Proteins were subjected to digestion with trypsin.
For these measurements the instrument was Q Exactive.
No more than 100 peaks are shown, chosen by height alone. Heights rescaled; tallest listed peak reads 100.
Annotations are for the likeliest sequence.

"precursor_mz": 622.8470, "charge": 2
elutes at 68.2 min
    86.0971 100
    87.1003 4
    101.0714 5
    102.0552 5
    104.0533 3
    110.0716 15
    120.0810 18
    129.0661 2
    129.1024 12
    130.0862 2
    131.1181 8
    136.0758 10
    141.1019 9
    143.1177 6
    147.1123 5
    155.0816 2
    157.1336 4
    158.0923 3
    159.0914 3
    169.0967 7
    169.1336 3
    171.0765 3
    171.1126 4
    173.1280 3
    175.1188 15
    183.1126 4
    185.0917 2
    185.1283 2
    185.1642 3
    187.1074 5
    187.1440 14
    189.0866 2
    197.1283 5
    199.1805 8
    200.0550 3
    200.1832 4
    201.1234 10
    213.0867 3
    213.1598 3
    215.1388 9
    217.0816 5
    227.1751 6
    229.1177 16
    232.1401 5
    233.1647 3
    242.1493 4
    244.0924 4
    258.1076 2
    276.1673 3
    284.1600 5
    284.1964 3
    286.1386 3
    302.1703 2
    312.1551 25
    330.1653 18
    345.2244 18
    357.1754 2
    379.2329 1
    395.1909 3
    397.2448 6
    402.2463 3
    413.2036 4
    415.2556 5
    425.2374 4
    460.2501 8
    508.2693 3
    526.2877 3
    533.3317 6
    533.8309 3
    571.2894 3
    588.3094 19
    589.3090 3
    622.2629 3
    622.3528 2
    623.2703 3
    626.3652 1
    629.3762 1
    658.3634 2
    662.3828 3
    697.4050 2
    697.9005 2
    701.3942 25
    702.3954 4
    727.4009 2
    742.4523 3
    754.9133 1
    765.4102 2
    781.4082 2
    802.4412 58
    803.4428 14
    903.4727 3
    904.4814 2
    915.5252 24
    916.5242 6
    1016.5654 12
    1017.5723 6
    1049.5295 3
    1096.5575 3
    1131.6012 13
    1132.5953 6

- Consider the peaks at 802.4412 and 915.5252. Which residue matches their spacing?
  The spacing comes out at 113.0840. That corresponds to leucine or isoleucine (L/I), residue mass 113.0841.

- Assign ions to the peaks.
  * 175.12 = y1
* 232.14 = y2
* 345.22 = y3
* 460.25 = y4
* 588.31 = y5
* 701.39 = y6
* 802.44 = y7
* 915.53 = y8
* 1016.57 = y9
* 1131.60 = y10
* 229.12 = b2
* 330.17 = b3
* 158.09 = y1-NH3
* 312.16 = b3-H2O
* 425.24 = b4-H2O
* 526.29 = b5-H2O
* 201.12 = a2
* 302.17 = a3
* 143.12 = LG-CO internal
* 171.11 = LG internal
* 187.14 = TI-CO internal
* 189.09 = DT-CO internal
* 197.13 = TI-H2O internal
* 215.14 = TI internal
* 217.08 = DT internal
* 242.15 = LQ internal
* 244.09 = QD internal
* 286.14 = DLG internal
* 357.18 = LQD internal
* 86.10 = imm. L/I
* 101.07 = imm. Q
* 87.10 = imm. L/I 13C
* 589.31 = y5 13C
* 702.40 = y6 13C
* 803.44 = y7 13C
* 916.52 = y8 13C
* 1017.57 = y9 13C
* 1132.60 = y10 13C

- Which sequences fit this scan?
  LDTITLQDLGR
Certainty: 99%

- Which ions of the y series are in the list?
  y1, y2, y3, y4, y5, y6, y7, y8, y9 and y10.